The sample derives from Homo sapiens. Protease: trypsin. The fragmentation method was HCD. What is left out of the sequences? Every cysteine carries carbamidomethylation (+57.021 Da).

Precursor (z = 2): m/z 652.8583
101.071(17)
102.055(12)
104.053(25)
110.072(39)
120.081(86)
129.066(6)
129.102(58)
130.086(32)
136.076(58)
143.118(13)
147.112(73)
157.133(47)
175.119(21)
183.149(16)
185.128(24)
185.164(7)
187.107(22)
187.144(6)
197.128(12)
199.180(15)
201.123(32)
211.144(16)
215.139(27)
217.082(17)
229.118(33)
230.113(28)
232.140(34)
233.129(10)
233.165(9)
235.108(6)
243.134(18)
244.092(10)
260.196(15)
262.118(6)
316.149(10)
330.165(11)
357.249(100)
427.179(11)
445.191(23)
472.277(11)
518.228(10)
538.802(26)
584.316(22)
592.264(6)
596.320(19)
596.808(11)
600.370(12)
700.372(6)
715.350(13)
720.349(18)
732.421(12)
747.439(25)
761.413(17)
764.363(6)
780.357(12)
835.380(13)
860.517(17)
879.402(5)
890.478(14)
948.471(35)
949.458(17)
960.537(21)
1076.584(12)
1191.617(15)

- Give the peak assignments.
  102.055 [Imm-E], 120.081 [Imm-F], 129.102 [y1-18], 130.086 [y1-17], 147.112 [y1], 183.149 [internal-PL-28], 201.123 [a2], 211.144 [internal-PL], 215.139 [internal-EL-28], 217.082 [internal-SE], 229.118 [b2], 243.134 [internal-EL], 260.196 [y2], 316.149 [b3], 330.165 [internal-SEL], 357.249 [y3], 427.179 [b4-18], 445.191 [b4], 472.277 [y4], 538.802 [y9^2+], 596.320 [y10^2+], 600.370 [y5], 747.439 [y6], 860.517 [y7], 948.471 [b8], 1191.617 [y10]

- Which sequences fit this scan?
  IDSELFKDPLK
How sure: confident, 99%
Also possible: -

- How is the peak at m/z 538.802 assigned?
  m/z 538.802: y9^2+, the last 9 residues (SELFKDPLK), charge 2+.

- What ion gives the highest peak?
  The ion observed at m/z 357.249 is y3. It represents the last 3 residues (PLK), charge 1+.

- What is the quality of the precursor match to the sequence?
  Theoretical m/z 652.8585; mass error -0.2 ppm.